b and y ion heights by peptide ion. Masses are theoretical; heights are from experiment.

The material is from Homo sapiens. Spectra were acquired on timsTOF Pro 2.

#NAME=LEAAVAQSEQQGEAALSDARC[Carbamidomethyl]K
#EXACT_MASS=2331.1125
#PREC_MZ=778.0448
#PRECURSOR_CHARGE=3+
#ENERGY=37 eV
m/z (Th)  INTENSITY  label
243.134  44  b2
314.171  65  b3
385.208  45  b4
484.277  22  b5
534.282  65  y4
555.314  36  b6
589.285  44  y11 2+
649.309  63  y5
653.314  47  y12 2+
683.372  37  b7
736.341  45  y6
770.404  63  b8
781.865  50  y14 2+
825.381  100  y15 2+
849.425  16  y7
889.410  34  y16 2+
920.462  29  y8
924.929  75  y17 2+
974.463  51  y18 2+
991.499  23  y9
1009.982  37  y19 2+
1045.500  61  y20 2+
1110.021  37  y21 2+
1120.542  34  y10
1177.563  42  y11
1433.680  38  y13
1483.702  5  b15
END

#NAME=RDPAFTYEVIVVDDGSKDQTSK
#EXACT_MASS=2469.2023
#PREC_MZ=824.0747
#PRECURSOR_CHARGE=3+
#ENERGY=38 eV
m/z (Th)  INTENSITY  label
272.135  60  b2
425.717  79  y8 2+
426.206  68  b7 2+
483.230  69  y9 2+
490.727  90  b8 2+
540.261  100  b9 2+
578.278  46  y5
590.278  87  y11 2+
596.803  46  b10 2+
688.341  48  b6
696.354  8  y13 2+
706.373  73  y6
850.427  19  y8
851.405  80  b7
965.453  48  y9
980.447  83  b8
1051.518  49  y19 2+
1068.516  7  b19 2+
1079.516  33  b9
1080.480  72  y10
1100.044  60  y20 2+
1179.549  46  y11
1192.600  48  b10
1278.617  47  y12
1291.668  42  b11
END

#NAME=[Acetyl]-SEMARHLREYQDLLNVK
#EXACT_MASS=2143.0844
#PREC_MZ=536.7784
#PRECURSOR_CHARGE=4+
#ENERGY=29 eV
m/z (Th)  INTENSITY  label
360.224  59  y3
473.308  49  y4
586.392  36  y5
658.314  48  b10 2+
701.419  38  y6
779.857  100  b12 2+
829.478  27  y7
867.414  43  b7
949.963  32  b15 2+
END

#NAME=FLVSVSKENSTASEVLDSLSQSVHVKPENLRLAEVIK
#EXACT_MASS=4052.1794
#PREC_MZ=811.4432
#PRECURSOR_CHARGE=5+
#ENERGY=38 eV
m/z (Th)  INTENSITY  label
261.160  98  b2
359.265  47  y3
360.228  66  b3
447.260  81  b4
632.333  69  b12 2+
641.380  69  y11 2+
675.849  47  b13 2+
705.427  75  y12 2+
740.370  91  b14 2+
754.962  100  y13 2+
761.456  28  b7
823.491  88  y14 2+
846.446  53  b16 2+
890.498  78  b8
916.541  53  y16 2+
1004.541  54  b9
1024.087  45  y18 2+
1080.629  42  y19 2+
1091.573  49  b10
1155.079  16  b22 2+
1181.658  95  y21 2+
1192.621  16  b11
1238.200  90  y22 2+
1263.658  68  b12
1350.690  55  b13
END

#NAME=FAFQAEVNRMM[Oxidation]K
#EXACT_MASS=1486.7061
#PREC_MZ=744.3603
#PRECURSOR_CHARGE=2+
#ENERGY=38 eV
m/z (Th)  INTENSITY  label
366.181  45  b3
494.240  39  b4
565.277  39  b5
694.320  100  b6
695.333  50  y5
794.401  58  y6
907.431  25  b8
923.444  14  y7
994.481  56  y8
1122.539  20  y9
1269.608  42  y10
1340.645  39  y11
1341.608  6  b11
END

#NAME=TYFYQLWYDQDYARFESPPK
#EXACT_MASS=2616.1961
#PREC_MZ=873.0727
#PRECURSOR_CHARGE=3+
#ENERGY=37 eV
m/z (Th)  INTENSITY  label
244.166  28  y2
265.118  83  b2
341.218  73  y3
412.187  68  b3
428.250  32  y4
466.253  45  y8 2+
547.785  29  y9 2+
557.293  28  y5
575.250  46  b4
605.299  35  y10 2+
669.328  47  y11 2+
703.309  25  b5
704.361  20  y6
726.841  28  y12 2+
808.373  42  y13 2+
816.393  26  b6
860.462  11  y7
901.413  75  y14 2+
957.955  38  y15 2+
1002.472  19  b7
1021.984  67  y16 2+
1095.484  32  b16 2+
1103.516  48  y17 2+
1165.535  4  b8
1177.050  100  y18 2+
1209.590  8  y10
1615.739  14  y13
END

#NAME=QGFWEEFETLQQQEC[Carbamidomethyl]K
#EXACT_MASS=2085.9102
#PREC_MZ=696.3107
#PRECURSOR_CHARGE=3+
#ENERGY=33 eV
m/z (Th)  INTENSITY  label
307.143  35  y2
333.156  33  b3
410.685  56  y6 2+
436.186  58  y3
467.227  63  y7 2+
517.750  34  y8 2+
519.235  35  b4
564.245  56  y4
648.278  41  b5
692.303  46  y5
777.320  35  b6
820.362  85  y6
924.389  47  b7
933.446  62  y7
1034.494  29  y8
1053.431  100  b8
1154.479  38  b9
1163.536  16  y9
1267.563  25  b10
1310.604  45  y10
1395.622  7  b11
END

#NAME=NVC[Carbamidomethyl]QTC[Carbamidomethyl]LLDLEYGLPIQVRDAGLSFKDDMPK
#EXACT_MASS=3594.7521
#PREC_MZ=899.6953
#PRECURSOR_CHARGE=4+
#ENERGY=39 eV
m/z (Th)  INTENSITY  label
244.166  43  y2
374.149  49  b3
484.231  57  y8 2+
490.233  79  y4
502.208  45  b4
603.255  42  b5
604.803  39  y11 2+
763.286  11  b6
853.930  59  y15 2+
876.370  33  b7
958.999  100  y17 2+
989.454  50  b8
1015.541  75  y18 2+
1044.051  63  y19 2+
1104.481  41  b9
1125.583  69  y20 2+
1190.104  23  y21 2+
1217.565  35  b10
1346.608  31  b11
1547.783  29  y27 2+
END

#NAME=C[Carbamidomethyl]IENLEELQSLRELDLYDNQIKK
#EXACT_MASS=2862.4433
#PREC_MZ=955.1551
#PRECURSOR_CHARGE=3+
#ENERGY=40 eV
m/z (Th)  INTENSITY  label
274.122  6  b2
403.165  41  b3
511.287  100  y8 2+
517.208  55  b4
568.801  92  y9 2+
630.292  44  b5
630.393  75  y5
745.420  63  y6
888.377  35  b7
908.484  32  y7
988.544  53  y16 2+
1001.461  52  b8
1021.568  36  y8
1117.587  32  y18 2+
1174.129  55  y19 2+
1295.129  57  b21 2+
1295.672  66  y21 2+
END

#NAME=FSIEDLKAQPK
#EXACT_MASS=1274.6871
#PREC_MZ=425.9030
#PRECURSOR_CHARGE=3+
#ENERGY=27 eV
m/z (Th)  INTENSITY  label
244.166  89  y2
342.724  47  y6 2+
372.224  71  y3
400.237  92  y7 2+
443.261  84  y4
464.759  82  y8 2+
521.301  99  y9 2+
564.817  62  y10 2+
571.356  100  y5
684.440  35  y6
705.345  33  b6
799.467  92  y7
928.510  24  y8
1032.536  32  b9
1041.594  47  y9
END